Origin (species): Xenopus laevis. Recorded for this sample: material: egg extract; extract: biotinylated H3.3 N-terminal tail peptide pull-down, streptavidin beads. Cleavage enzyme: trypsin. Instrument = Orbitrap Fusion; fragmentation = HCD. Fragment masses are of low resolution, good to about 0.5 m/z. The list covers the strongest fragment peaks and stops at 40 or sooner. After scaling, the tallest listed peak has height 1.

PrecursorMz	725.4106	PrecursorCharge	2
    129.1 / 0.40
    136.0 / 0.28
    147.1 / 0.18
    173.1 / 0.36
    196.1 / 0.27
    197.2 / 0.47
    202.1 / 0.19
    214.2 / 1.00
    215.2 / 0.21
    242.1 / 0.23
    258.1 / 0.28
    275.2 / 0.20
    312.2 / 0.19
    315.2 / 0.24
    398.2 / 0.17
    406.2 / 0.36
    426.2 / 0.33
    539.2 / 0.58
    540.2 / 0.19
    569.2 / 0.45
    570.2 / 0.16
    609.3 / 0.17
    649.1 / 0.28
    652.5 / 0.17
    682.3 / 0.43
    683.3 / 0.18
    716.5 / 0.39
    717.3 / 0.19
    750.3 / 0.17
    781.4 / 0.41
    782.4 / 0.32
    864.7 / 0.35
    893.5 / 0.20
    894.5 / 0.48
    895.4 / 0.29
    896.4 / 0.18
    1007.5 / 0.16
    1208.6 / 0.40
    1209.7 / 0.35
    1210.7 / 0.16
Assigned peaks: 147.1 y1+ +K, 275.2 y2+ +Q, 406.2 y3+ +M, 569.2 y4+ +Y, 682.3 y5+ +L, 781.4 y6+ +V, 894.5 y7+ +L, 1007.5 y8+ +L, 1208.6 y10+ +SN, 242.1 b2+ +QI, 129.1 y1-H2O+, 258.1 y2-NH3+, 312.2 b3-NH3+, 426.2 b4-NH3+, 539.2 b5-NH3+, 750.3 b7-H2O+, 214.2 a2+, 652.5 y11-H2O++ or b6-NH3+, 716.5 p-H2O++, 136.0 imm Y, 540.2 b5-NH3+ M+1, 570.2 y4+ M+1, 683.3 y5+ M+1, 895.4 y7+ M+1, 1209.7 y10+ M+1
Putative peptide: QISNLLVLYMQK (confidence 0.99)
Mods: none
Formula: C66H112N16O18S
Precursor mass error: +0.4 ppm
Observed mass: 1448.807 Da